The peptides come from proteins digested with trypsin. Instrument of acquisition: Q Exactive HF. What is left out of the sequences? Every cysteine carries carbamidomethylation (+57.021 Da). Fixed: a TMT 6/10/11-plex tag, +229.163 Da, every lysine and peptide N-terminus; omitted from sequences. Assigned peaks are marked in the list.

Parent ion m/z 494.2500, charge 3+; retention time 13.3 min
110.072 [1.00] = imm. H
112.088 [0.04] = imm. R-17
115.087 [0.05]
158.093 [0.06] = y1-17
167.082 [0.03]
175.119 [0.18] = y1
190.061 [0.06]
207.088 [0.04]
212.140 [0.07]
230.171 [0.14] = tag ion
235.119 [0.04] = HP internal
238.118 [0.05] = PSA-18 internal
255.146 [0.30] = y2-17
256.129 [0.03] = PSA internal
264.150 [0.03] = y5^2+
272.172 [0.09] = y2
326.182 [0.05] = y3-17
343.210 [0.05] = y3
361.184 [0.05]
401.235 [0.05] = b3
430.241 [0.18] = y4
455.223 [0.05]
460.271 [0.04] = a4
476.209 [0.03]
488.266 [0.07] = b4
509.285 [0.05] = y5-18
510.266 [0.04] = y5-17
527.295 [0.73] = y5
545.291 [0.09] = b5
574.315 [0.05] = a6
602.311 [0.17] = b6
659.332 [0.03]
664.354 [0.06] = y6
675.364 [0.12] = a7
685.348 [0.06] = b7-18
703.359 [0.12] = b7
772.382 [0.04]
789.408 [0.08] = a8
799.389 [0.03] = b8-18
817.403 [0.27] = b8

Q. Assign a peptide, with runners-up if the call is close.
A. GGGSGGTNHPSAPR [90%]

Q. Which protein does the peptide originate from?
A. Protein PRRC2A (Prrc2a, Q7TSC1), residues 1065 to 1078.

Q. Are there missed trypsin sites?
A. Missed cleavages: none.